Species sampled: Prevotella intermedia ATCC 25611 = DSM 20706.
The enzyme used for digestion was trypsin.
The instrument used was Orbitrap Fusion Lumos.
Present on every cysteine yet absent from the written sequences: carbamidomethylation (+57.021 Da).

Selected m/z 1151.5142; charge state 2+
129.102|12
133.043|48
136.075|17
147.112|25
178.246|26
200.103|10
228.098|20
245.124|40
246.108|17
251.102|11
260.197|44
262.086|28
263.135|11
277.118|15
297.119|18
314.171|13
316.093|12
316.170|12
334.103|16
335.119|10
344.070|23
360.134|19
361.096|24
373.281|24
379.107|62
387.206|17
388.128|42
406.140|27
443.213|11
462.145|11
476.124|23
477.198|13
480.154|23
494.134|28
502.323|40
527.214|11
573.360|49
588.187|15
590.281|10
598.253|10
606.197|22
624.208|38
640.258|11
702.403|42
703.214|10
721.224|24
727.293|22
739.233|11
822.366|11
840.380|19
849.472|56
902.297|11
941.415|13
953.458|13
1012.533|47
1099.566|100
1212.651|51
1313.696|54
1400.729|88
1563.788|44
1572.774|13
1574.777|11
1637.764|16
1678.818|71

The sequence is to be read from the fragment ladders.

Taking the precursor at m/z 1151.5142 with its charge of 2+, we get a neutral mass of 2301.014 Da.

y ions read from the C-terminal end; the starting point is water plus a proton (19.018):
y1 147.112: +128.094 = K
y2 260.197: +113.085 = L/I
y3 373.281: +113.084 = L/I
y4 502.323: +129.042 = E
y5 573.360: +71.037 = A
y6 702.403: +129.043 = E
y7 849.472: +147.069 = F
y8 1012.533: +163.061 = Y
y9 1099.566: +87.033 = S
y10 1212.651: +113.085 = L/I
y11 1313.696: +101.045 = T
y12 1400.729: +87.033 = S
y13 1563.788: +163.059 = Y
y14 1678.818: +115.030 = D
MH+ exceeds the last y ion by 623.20, corresponding to an unread stretch

b ions: N-terminus first, starting mass one proton (1.007):
b? 246.108: +245.101 = maybe M + N; order not shown
b? 406.140: +160.032 = C(+57.02)
b? 624.208: +218.068 = maybe A + M(+15.99), or M + S; order not shown
b? 739.233: +115.025 = D
b? 902.297: +163.064 = Y

Together the steps give {245.101}C{218.068}DYSTLSYFEAELLK, with each open stretch written as its mass. Any L could be I.

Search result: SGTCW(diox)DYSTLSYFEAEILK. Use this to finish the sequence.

245.101: SGT, 245.101 by calculation
218.068: W(diox), 218.069 by calculation
The whole peptide comes to 2301.015 Da, against 2301.014 measured.

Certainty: 0.90
Annotation:
129.102 y1-H2O
133.043 immonium C(cam)
136.075 immonium Y
147.112 y1
228.098 b3-H2O
246.108 b3
251.102 YS internal
260.197 y2
262.086 TC internal
277.118 FE internal
314.171 AEI internal
334.103 W(diox)D internal
373.281 y3
379.107 CW(diox) internal
388.128 b4-H2O
406.140 b4
443.213 EAEI internal
462.145 TCW(diox)-H2O internal
477.198 FEAE internal
480.154 TCW(diox) internal
494.134 CW(diox)D internal
502.323 y4
527.214 SYFE internal
573.360 y5
606.197 b5-H2O
624.208 b5
702.403 y6
721.224 b6-H2O
739.233 b6
849.472 y7
902.297 b7
1012.533 y8
1099.566 y9
1212.651 y10
1313.696 y11
1400.729 y12
1563.788 y13
1678.818 y14